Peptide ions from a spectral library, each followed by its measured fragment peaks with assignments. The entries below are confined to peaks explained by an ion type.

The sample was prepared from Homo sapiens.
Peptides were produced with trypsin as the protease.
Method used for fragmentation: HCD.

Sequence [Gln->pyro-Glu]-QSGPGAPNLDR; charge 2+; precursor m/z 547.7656
101.071	2	immonium Q
127.087	5	internal GP-CO
155.081	5	internal GP
175.119	14	y1
181.061	1	b2-H2O
184.108	1	internal PN-CO
199.072	2	b2
212.103	6	internal PN
226.119	4	internal PGA
283.141	3	internal APN
290.146	4	y2
307.666	4	y5^2
325.150	5	a4
325.187	1	internal PNL
353.145	7	b4
382.172	26	a5
392.156	5	b5-H2O
403.231	2	y3
410.167	49	b5
420.222	11	y8^2
440.213	1	internal PNLD
453.210	2	a6
463.191	2	b6-H2O
481.204	7	b6
517.274	3	y4
538.757	2	precursor-H2O^2
596.315	2	y5-H2O
597.299	4	y5-NH3
614.326	100	y5
685.363	7	y6
742.384	9	y7
Probability correct: 99%

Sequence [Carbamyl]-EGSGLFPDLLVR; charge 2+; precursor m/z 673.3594
102.055	25	immonium E
120.081	61	immonium F
143.118	27	internal GL-CO
145.061	21	a1
171.113	15	internal GL
173.056	47	b1
175.119	32	y1
213.087	7	internal PD
230.077	23	b2
258.145	9	internal SGL
299.098	12	b3-H2O
317.108	7	b3
356.120	68	b4-H2O
356.719	7	y6^2
374.129	42	b4
430.253	7	y7^2
487.212	16	b5
500.355	29	y4
712.435	100	y6
859.506	82	y7
972.595	11	y8
1029.610	19	y9
1173.665	16	y11
Probability correct: 99%

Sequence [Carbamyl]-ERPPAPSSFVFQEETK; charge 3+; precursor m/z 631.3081
101.071	10	immonium Q
102.055	11	immonium E
120.081	100	immonium F
129.102	26	y1-H2O
130.086	16	y1-NH3
147.112	31	y1
248.161	10	y2
254.112	9	internal PSS-H2O
272.124	7	internal PSS
329.155	11	b2
343.161	12	internal APSS
506.243	14	y4
566.304	15	a5
594.298	70	b5
617.277	7	y5-NH3
634.302	15	y5
778.376	7	b7
781.370	54	y6
847.405	20	b8-H2O
865.413	20	b8
880.437	24	y7
984.487	12	a9
1012.484	19	b9
1111.564	7	b10
Probability correct: 99%